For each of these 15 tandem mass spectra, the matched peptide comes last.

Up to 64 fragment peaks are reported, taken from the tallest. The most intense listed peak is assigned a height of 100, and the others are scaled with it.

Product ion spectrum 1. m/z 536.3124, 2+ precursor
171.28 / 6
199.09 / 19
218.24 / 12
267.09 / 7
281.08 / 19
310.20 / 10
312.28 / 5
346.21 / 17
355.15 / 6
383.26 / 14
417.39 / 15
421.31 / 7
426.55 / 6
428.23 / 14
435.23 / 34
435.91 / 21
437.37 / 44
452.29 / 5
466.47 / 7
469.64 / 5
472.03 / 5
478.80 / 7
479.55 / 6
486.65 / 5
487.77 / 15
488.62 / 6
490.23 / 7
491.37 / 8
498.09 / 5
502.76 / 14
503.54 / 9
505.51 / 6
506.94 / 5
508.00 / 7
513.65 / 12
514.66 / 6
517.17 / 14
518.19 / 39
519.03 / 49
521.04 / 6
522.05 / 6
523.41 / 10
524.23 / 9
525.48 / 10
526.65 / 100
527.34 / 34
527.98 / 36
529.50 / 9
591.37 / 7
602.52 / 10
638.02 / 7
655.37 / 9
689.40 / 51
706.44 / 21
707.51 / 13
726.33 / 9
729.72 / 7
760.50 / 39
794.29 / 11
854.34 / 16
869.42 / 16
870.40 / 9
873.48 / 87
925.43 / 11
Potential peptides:
- VVLASNAAQAK: 99%
Formula: C46H82N14O15
Calculated mass: 1070.6084 Da
Mass error: +1.7 ppm
Bonds covered: 8 of 10
Measured neutral mass: 1070.610 Da
Identified fragments: y(2) (218.24) | y(3) (346.21) | y(4) (417.39) | y(6) (602.52) | y(7) (689.40) | y(8) (760.50) | y(9) (873.48) | y(9)^2 (437.37) | b(2) (199.09) | b(3) (312.28) | b(4) (383.26) | b(7) (655.37) | b(8) (726.33) | b(9) (854.34) | b(10) (925.43) | b(5)-18 (452.29) | a(2) (171.28) | a(4) (355.15) | prec-18^2 (527.34)

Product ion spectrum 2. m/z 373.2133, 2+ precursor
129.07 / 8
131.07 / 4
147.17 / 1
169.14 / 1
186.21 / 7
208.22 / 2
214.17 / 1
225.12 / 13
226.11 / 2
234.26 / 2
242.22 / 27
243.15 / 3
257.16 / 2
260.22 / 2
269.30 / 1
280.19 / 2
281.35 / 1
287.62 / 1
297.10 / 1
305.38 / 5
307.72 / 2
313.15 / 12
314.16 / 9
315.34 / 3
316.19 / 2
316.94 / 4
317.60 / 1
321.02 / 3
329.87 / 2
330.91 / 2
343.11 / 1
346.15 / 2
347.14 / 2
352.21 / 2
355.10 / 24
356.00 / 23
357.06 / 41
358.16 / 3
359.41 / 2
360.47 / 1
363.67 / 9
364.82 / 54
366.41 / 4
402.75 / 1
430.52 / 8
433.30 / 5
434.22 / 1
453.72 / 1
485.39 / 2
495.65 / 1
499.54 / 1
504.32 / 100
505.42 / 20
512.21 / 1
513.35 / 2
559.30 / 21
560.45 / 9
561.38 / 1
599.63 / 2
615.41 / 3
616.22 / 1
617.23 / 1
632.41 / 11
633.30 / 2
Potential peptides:
- LQAQASK: 99%
Formula: C31H56N10O11
Calculated mass: 744.4130 Da
Mass error: -1.3 ppm
Bonds covered: 5 of 6
Measured neutral mass: 744.412 Da
Identified fragments: y(2) (234.26) | y(3) (305.38) | y(4) (433.30) | y(5) (504.32) | y(6) (632.41) | b(2) (242.22) | b(3) (313.15) | y(1)-18 (129.07) | y(6)-17 (615.41) | b(2)-17 (225.12) | y(4) M+1 (434.22) | y(5) M+1 (505.42) | y(6)-17 M+1 (616.22) | y(6) M+1 (633.30)

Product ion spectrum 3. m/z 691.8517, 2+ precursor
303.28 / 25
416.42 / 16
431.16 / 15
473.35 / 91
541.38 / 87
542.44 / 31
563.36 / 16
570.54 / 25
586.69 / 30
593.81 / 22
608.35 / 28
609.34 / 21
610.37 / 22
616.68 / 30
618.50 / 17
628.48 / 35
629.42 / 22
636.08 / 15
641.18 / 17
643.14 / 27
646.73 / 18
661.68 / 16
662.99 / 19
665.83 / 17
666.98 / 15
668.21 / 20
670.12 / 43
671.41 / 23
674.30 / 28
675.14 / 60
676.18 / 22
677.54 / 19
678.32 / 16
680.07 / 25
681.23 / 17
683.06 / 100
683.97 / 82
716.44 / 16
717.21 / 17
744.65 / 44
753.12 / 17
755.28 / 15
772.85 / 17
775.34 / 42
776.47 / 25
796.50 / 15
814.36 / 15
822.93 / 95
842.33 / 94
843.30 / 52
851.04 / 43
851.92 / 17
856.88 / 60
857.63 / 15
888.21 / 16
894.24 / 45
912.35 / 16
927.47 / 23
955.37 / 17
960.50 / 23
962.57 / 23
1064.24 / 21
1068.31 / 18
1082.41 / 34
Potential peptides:
- ADKLLSFGQFQE: 99%
Formula: C63H95N15O20
Calculated mass: 1381.6878 Da
Mass error: +0.8 ppm
Bonds covered: 5 of 11
Measured neutral mass: 1381.689 Da
Identified fragments: y(5) (608.35) | y(6) (755.28) | y(7) (842.33) | y(8) (955.37) | b(5) (541.38) | b(6) (628.48) | b(7) (775.34) | b(9) (960.50) | b(6)-18 (610.37) | prec-18^2 (683.06) | b(5) M+1 (542.44) | b(7) M+1 (776.47) | y(7) M+1 (843.30)

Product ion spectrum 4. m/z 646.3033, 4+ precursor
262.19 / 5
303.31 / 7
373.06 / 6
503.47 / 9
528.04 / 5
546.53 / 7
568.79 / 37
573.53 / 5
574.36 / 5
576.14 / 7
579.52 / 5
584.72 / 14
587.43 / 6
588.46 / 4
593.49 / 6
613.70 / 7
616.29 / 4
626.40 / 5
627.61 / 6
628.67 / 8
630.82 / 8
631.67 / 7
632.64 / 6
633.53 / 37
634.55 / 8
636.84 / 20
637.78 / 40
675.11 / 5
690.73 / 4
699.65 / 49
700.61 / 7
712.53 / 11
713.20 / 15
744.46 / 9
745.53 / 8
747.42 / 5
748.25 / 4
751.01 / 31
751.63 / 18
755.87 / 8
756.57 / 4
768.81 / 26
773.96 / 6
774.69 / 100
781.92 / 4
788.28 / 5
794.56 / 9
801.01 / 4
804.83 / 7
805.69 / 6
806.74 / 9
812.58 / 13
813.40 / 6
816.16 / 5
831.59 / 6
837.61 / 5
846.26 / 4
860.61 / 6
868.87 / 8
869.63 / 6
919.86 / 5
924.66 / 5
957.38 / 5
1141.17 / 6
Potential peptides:
- FNANWSHNTLDNYNFPTAGDKR: 99%
Formula: C114H160N34O36
Calculated mass: 2581.1734 Da
Mass error: +4.1 ppm
Bonds covered: 10 of 21
Measured neutral mass: 2581.184 Da
Identified fragments: y(2) (303.31) | y(5) (546.53) | y(7) (744.46) | y(9)^2 (503.47) | y(12)^2 (699.65) | y(14)^2 (806.74) | y(19)^3 (751.01) | y(20)^3 (774.69) | y(21)^3 (812.58) | b(2) (262.19) | b(5) (633.53) | y(10)^2 or b(10)-18^2 (584.72) | y(20)-18^3 or y(20)-17^3 (768.81) | b(5) M+1 (634.55)

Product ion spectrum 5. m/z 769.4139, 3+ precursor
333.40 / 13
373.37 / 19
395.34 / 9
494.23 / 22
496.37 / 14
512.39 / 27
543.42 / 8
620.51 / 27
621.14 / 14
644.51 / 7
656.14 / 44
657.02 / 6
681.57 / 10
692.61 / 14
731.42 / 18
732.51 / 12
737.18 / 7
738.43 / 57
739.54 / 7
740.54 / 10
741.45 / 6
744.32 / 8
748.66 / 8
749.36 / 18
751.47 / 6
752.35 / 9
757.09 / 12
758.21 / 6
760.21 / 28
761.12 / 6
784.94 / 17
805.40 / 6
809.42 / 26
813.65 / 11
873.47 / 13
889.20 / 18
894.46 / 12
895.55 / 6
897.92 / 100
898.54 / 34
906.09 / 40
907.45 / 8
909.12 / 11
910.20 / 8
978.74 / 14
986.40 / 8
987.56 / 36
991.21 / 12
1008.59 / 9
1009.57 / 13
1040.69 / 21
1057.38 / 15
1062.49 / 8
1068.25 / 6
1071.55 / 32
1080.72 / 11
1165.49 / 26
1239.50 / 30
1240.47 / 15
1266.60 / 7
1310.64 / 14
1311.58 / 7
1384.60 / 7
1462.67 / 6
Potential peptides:
- LIVSVPTSNSGITDIAGNAYSVK: 90%
Formula: C101H168N26O35
Calculated mass: 2305.2165 Da
Mass error: +1.4 ppm
Bonds covered: 10 of 22
Measured neutral mass: 2305.220 Da
Identified fragments: y(3) (333.40) | y(4) (496.37) | y(6) (681.57) | y(7) (738.43) | y(8) (809.42) | y(18)^2 (897.92) | y(20)^2 (991.21) | y(21)^2 (1040.69) | b(5) (512.39) | b(14) (1384.60) | b(15)^2 (749.36) | b(16)^2 (784.94) | b(17)^2 (813.65) | b(19)^2 (906.09) | b(20)^2 (987.56) | b(22)^2 (1080.72) | y(18)-18^2 (889.20) | b(4)-18 (395.34) | b(9)-17 (894.46) | b(15)-18^2 (740.54) | b(20)-18^2 (978.74) | b(22)-18^2 (1071.55) | b(7)-18 or b(14)^2 (692.61) | y(7) M+1 (739.54) | b(9)-17 M+1 (895.55)

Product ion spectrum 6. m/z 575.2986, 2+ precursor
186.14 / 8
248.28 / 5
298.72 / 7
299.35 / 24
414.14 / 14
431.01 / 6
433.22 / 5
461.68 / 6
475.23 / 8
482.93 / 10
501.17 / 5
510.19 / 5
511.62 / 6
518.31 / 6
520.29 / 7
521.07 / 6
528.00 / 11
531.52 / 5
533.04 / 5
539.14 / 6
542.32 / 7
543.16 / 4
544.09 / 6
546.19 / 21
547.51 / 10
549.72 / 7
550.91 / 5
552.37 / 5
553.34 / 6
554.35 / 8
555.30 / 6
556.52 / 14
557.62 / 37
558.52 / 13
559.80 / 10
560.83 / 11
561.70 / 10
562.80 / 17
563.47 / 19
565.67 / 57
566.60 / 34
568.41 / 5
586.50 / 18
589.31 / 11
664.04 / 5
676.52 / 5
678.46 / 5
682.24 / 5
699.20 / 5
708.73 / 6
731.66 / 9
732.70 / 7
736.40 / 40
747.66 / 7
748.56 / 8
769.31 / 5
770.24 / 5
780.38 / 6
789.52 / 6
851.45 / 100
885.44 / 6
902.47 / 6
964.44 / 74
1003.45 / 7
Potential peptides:
- NALDFNNLTK: 99%
Formula: C50H80N14O17
Calculated mass: 1148.5826 Da
Mass error: +0.1 ppm
Bonds covered: 8 of 9
Measured neutral mass: 1148.583 Da
Identified fragments: y(2) (248.28) | y(4) (475.23) | y(5) (589.31) | y(6) (736.40) | y(7) (851.45) | y(8) (964.44) | y(8)^2 (482.93) | b(2) (186.14) | b(3) (299.35) | b(4) (414.14) | b(7) (789.52) | b(8) (902.47) | b(9) (1003.45) | b(8)-17 (885.44)

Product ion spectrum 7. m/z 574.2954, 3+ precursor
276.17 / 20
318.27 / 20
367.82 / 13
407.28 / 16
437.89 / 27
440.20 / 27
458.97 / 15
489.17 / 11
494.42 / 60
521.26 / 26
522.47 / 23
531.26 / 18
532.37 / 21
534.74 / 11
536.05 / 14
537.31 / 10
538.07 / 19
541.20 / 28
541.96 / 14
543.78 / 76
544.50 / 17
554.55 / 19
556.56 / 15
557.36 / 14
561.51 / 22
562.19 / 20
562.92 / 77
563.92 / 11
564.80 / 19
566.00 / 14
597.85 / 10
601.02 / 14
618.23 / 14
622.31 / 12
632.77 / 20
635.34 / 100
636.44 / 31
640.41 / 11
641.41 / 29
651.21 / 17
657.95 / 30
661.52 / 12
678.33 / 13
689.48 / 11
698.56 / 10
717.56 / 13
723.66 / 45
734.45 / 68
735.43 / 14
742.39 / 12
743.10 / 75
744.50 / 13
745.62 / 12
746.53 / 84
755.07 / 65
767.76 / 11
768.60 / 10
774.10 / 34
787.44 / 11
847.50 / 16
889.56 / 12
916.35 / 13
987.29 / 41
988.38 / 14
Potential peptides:
- VLNLSIM(ox)EAVNNMTR: 99%
Formula: C71H125N21O24S2
Calculated mass: 1719.8648 Da
Mass error: -0.2 ppm
Bonds covered: 11 of 14
Measured neutral mass: 1719.864 Da
Identified fragments: y(2) (276.17) | y(3) (407.28) | y(4) (521.26) | y(5) (635.34) | y(6) (734.45) | y(9)^2 (541.20) | y(10)^2 (597.85) | y(11)^2 (641.41) | y(13)^2 (755.07) | b(4) (440.20) | b(6) (640.41) | b(7) (787.44) | b(9)^2 (494.42) | b(10)^2 (543.78) | b(11)^2 (601.02) | b(12)^2 (657.95) | b(13)^2 (723.66) | b(14)^2 (774.10) | y(5)-17 (618.23) | b(6)-18 (622.31) | b(8)^2 or y(8)-18^2 (458.97) | y(5) M+1 (636.44) | y(6) M+1 (735.43)

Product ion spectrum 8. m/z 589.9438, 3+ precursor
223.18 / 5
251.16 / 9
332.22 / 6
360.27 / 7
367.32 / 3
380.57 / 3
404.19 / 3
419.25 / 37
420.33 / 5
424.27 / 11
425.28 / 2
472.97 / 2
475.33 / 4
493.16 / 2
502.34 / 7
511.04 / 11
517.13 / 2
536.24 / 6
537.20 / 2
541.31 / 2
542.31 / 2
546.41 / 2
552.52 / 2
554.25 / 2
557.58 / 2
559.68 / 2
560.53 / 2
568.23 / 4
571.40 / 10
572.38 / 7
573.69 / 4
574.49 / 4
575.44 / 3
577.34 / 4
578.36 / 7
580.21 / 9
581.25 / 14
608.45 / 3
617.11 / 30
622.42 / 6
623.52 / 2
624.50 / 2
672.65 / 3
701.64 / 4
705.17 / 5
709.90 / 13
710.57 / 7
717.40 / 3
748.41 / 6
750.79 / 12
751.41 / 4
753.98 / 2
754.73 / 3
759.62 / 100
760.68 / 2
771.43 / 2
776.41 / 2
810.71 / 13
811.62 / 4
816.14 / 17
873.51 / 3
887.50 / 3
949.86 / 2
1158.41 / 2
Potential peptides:
- HIVGEPDFNHFDGQR: 99%
Formula: C78H110N24O24
Calculated mass: 1766.8125 Da
Mass error: -1.6 ppm
Bonds covered: 10 of 14
Measured neutral mass: 1766.810 Da
Identified fragments: y(3) (360.27) | y(4) (475.33) | y(5) (622.42) | y(7) (873.51) | y(8)^2 (511.04) | y(9)^2 (568.23) | y(10)^2 (617.11) | y(12)^2 (709.90) | y(14)^2 (816.14) | b(2) (251.16) | b(5) (536.24) | b(7) (748.41) | b(12)^2 (705.17) | b(3)-18 (332.22) | a(2) (223.18) | y(13)-18^2 or y(13)-17^2 (750.79) | y(13)^2 or y(6) (759.62) | b(5) M+1 (537.20) | y(5) M+1 (623.52)

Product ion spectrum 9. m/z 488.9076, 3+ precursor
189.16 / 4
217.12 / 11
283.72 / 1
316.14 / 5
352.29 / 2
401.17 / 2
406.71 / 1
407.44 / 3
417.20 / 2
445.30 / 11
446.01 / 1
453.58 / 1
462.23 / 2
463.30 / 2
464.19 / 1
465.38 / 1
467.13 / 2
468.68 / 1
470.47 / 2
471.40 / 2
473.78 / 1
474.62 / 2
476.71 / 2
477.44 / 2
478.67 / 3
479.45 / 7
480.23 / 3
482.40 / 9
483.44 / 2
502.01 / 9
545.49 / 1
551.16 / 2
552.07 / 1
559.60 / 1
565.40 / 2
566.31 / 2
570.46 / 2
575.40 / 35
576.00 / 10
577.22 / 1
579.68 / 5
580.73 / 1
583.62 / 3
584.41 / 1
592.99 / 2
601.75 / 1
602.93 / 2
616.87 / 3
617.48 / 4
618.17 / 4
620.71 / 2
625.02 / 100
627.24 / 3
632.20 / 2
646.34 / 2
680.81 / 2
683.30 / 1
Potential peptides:
- SEVFIWHPFM(ox)R: 99%
Formula: C70H97N17O16S
Calculated mass: 1463.7020 Da
Mass error: -0.7 ppm
Bonds covered: 5 of 10
Measured neutral mass: 1463.701 Da
Identified fragments: y(4) (566.31) | y(5)^2 (352.29) | y(7)^2 (502.01) | y(8)^2 (575.40) | y(9)^2 (625.02) | b(2) (217.12) | b(3) (316.14) | b(4) (463.30) | a(2) (189.16) | y(6)^2 or b(4)-18 (445.30)

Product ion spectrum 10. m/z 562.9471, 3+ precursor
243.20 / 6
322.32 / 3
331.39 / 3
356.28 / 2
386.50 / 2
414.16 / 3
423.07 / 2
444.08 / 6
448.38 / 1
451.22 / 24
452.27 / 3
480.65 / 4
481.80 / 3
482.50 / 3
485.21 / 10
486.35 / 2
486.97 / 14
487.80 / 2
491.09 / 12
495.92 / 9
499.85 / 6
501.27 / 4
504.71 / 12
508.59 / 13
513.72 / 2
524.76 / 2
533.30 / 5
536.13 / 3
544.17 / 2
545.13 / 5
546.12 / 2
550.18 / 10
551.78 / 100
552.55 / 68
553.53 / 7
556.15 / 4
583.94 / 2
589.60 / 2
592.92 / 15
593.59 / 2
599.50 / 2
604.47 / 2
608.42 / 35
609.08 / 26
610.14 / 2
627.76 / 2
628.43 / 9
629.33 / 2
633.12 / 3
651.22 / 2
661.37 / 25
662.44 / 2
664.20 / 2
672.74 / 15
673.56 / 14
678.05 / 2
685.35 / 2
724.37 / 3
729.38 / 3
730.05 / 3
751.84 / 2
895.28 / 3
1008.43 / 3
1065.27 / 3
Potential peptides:
- EGMNAWHSLGLSTVGK: 99%
Formula: C73H115N21O23S
Calculated mass: 1685.8195 Da
Mass error: -0.0 ppm
Bonds covered: 6 of 15
Measured neutral mass: 1685.819 Da
Identified fragments: y(6) (604.47) | y(7) (661.37) | y(7)^2 (331.39) | y(10)^2 (499.85) | y(11)^2 (592.92) | y(12)^2 (628.43) | y(13)^2 (685.35) | b(5)-18 (485.21) | b(9)-18 (1008.43) | b(9)-18^2 (504.71) | y(5) or y(10)-18^2 (491.09) | b(5)-18 M+1 (486.35) | y(7) M+1 (662.44)

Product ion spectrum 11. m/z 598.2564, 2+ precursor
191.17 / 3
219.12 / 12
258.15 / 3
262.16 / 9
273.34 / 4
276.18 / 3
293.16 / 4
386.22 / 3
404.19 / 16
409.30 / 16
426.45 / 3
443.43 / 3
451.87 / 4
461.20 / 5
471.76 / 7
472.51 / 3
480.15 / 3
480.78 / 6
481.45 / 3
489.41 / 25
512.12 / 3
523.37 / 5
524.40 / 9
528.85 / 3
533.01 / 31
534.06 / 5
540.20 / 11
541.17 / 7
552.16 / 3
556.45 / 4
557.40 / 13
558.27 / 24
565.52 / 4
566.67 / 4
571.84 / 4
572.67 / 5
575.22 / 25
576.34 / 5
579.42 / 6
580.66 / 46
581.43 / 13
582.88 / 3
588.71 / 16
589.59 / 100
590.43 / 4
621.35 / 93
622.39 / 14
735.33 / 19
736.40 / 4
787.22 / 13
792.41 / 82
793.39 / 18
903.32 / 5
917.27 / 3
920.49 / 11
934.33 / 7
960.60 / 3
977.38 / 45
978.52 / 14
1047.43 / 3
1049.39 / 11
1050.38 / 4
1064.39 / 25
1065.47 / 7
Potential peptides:
- MSGQGNPDFDK: 99%
Formula: C49H74N14O19S
Calculated mass: 1194.4975 Da
Mass error: +0.6 ppm
Bonds covered: 10 of 10
Measured neutral mass: 1194.498 Da
Identified fragments: y(2) (262.16) | y(3) (409.30) | y(4) (524.40) | y(5) (621.35) | y(6) (735.33) | y(7) (792.41) | y(8) (920.49) | y(9) (977.38) | y(9)^2 (489.41) | y(10) (1064.39) | y(10)^2 (533.01) | b(2) (219.12) | b(3) (276.18) | b(4) (404.19) | b(5) (461.20) | b(6) (575.22) | b(8) (787.22) | b(9) (934.33) | b(10) (1049.39) | y(8)-17 (903.32) | y(10)-17 (1047.43) | b(3)-18 (258.15) | b(4)-18 (386.22) | b(6)-17 (558.27) | a(2) (191.17) | prec-18^2 (589.59) | b(6) M+1 (576.34) | y(5) M+1 (622.39) | y(6) M+1 (736.40) | y(7) M+1 (793.39) | y(9) M+1 (978.52) | b(10) M+1 (1050.38) | y(10) M+1 (1065.47)

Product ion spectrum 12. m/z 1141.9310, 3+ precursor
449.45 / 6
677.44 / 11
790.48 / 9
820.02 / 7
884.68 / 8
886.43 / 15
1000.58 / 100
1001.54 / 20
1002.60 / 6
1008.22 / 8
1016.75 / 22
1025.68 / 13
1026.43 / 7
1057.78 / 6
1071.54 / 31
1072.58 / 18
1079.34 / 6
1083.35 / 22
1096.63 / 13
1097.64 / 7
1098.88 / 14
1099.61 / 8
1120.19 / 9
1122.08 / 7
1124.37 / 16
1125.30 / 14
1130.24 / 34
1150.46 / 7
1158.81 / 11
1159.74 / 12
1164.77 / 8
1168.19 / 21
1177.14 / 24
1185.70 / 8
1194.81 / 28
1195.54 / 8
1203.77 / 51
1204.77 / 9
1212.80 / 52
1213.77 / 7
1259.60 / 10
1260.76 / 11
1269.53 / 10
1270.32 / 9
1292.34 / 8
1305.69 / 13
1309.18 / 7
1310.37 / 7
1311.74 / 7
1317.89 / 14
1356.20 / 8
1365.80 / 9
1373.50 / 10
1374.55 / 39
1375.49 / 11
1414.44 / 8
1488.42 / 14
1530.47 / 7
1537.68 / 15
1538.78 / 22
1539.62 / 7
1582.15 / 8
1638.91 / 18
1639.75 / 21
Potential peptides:
- VTIKDGSNAPITLSSTSITYDTSAPILDITSNK: 99%
Formula: C148H247N37O55
Calculated mass: 3422.7668 Da
Mass error: +1.3 ppm
Bonds covered: 16 of 32
Measured neutral mass: 3422.771 Da
Identified fragments: y(4) (449.45) | y(6) (677.44) | y(7) (790.48) | y(9) (1000.58) | y(10) (1071.54) | y(11) (1158.81) | y(12) (1259.60) | y(13) (1374.55) | y(14) (1537.68) | y(15) (1638.91) | y(15)^2 (820.02) | y(20)^2 (1057.78) | y(22)^2 (1164.77) | y(24)^2 (1269.53) | b(9) (886.43) | b(11) (1096.63) | b(20)^2 (1025.68) | b(21)^2 (1083.35) | b(23)^2 (1177.14) | b(24)^2 (1212.80) | b(26)^2 (1317.89) | b(29)^2 (1488.42) | b(30)^2 (1538.78) | b(31)^2 (1582.15) | b(32)^2 (1639.75) | b(18)-18^2 (884.68) | b(20)-18^2 (1016.75) | b(23)-18^2 (1168.19) | b(24)-18^2 (1203.77) | y(24)-18^2 or b(25)^2 (1260.76) | y(9) M+1 (1001.54) | y(10) M+1 (1072.58) | b(11) M+1 (1097.64) | y(13) M+1 (1375.49)

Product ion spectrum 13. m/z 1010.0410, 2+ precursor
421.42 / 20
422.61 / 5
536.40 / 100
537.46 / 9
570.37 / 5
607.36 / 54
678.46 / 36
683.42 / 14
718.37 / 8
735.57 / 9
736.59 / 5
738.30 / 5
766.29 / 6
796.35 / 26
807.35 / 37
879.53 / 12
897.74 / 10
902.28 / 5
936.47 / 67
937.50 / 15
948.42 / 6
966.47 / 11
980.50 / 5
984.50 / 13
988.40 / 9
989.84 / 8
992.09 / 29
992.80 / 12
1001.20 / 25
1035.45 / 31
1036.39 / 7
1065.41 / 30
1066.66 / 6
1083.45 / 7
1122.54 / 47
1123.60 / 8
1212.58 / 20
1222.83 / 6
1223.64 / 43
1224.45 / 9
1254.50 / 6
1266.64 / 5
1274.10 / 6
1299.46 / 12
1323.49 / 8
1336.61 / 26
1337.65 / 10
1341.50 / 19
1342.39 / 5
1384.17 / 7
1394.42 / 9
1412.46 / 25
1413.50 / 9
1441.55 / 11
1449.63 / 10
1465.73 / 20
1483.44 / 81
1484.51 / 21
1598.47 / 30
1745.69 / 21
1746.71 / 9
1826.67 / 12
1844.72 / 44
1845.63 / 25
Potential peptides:
- LDLDLLLTSVEEAADFVR: 99%
Formula: C90H147N21O31
Calculated mass: 2018.0572 Da
Mass error: +5.1 ppm
Bonds covered: 13 of 17
Measured neutral mass: 2018.067 Da
Identified fragments: y(3) (421.42) | y(4) (536.40) | y(5) (607.36) | y(6) (678.46) | y(7) (807.35) | y(8) (936.47) | y(9) (1035.45) | y(10) (1122.54) | y(11) (1223.64) | y(12) (1336.61) | y(13) (1449.63) | b(5) (570.37) | b(6) (683.42) | b(7) (796.35) | b(9) (984.50) | b(10) (1083.45) | b(11) (1212.58) | b(12) (1341.50) | b(13) (1412.46) | b(14) (1483.44) | b(16) (1745.69) | b(17) (1844.72) | b(8)-18 (879.53) | b(9)-18 (966.47) | b(10)-18 (1065.41) | b(14)-18 (1465.73) | prec-18^2 (1001.20) | y(3) M+1 (422.61) | y(4) M+1 (537.46) | y(8) M+1 (937.50) | y(9) M+1 (1036.39) | y(10) M+1 (1123.60) | y(11) M+1 (1224.45) | y(12) M+1 (1337.65) | b(12) M+1 (1342.39) | b(13) M+1 (1413.50) | b(14) M+1 (1484.51) | b(16) M+1 (1746.71) | b(17) M+1 (1845.63)

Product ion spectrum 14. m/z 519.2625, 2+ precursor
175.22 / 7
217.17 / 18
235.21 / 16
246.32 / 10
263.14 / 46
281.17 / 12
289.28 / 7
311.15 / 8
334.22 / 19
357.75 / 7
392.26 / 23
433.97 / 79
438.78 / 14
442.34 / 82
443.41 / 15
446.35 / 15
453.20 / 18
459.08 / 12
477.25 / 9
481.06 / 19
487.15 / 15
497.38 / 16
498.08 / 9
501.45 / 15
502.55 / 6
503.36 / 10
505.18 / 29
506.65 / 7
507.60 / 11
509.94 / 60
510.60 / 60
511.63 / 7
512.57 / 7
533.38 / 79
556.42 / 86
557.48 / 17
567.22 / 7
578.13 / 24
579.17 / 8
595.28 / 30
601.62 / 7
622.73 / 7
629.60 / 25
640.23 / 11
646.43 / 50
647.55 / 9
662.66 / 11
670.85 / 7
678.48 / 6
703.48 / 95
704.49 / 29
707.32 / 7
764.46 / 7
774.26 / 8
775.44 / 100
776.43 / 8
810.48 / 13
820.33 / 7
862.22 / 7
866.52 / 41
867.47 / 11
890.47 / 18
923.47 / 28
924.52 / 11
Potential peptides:
- FDEISDLAK: 99%
Formula: C46H72N10O17
Calculated mass: 1036.5077 Da
Mass error: +2.7 ppm
Bonds covered: 7 of 8
Measured neutral mass: 1036.510 Da
Identified fragments: y(4) (446.35) | y(5) (533.38) | y(6) (646.43) | y(7) (775.44) | y(8) (890.47) | b(2) (263.14) | b(3) (392.26) | b(4) (505.18) | b(6) (707.32) | b(7) (820.33) | b(4)-18 (487.15) | a(2) (235.21) | a(4) (477.25) | prec-18^2 (510.60) | y(6) M+1 (647.55) | y(7) M+1 (776.43)

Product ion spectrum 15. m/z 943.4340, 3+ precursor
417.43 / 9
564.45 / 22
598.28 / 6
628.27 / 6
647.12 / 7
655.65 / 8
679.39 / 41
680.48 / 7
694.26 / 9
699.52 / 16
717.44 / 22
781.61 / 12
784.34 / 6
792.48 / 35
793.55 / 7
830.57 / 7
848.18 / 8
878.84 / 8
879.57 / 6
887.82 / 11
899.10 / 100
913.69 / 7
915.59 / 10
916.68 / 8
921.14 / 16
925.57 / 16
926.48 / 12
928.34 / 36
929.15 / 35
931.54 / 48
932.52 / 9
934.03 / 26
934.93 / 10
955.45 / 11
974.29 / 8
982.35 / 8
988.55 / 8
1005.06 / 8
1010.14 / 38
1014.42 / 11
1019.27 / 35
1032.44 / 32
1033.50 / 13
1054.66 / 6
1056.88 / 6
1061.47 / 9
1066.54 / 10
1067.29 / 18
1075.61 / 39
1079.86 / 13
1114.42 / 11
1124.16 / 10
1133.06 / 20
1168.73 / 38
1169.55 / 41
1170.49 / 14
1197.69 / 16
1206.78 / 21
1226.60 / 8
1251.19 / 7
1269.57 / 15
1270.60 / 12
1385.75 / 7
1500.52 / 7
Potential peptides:
- EHFQELFTPQADTDDVYIDFGNAR: 99%
Formula: C126H178N32O43
Calculated mass: 2827.2726 Da
Mass error: +2.7 ppm
Bonds covered: 12 of 23
Measured neutral mass: 2827.280 Da
Identified fragments: y(4) (417.43) | y(5) (564.45) | y(6) (679.39) | y(7) (792.48) | y(8) (955.45) | y(9) (1054.66) | y(10) (1169.55) | y(12) (1385.75) | y(16)^2 (899.10) | y(19)^2 (1079.86) | b(6) (784.34) | b(7) (931.54) | b(8) (1032.44) | b(14)^2 (830.57) | b(15)^2 (887.82) | b(17)^2 (1019.27) | b(18)^2 (1075.61) | b(19)^2 (1133.06) | b(20)^2 (1206.78) | b(7)-18 (913.69) | b(17)-18^2 (1010.14) | b(18)-18^2 (1066.54) | b(19)-18^2 (1124.16) | b(20)-18^2 (1197.69) | y(6) M+1 (680.48) | y(7) M+1 (793.55) | b(7) M+1 (932.52) | b(8) M+1 (1033.50) | y(10) M+1 (1170.49)

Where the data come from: The study covers Bathymodiolus thermophilus and Bathymodiolus azoricus. The protease used was trypsin. Fragment tolerance: 0.5 m/z.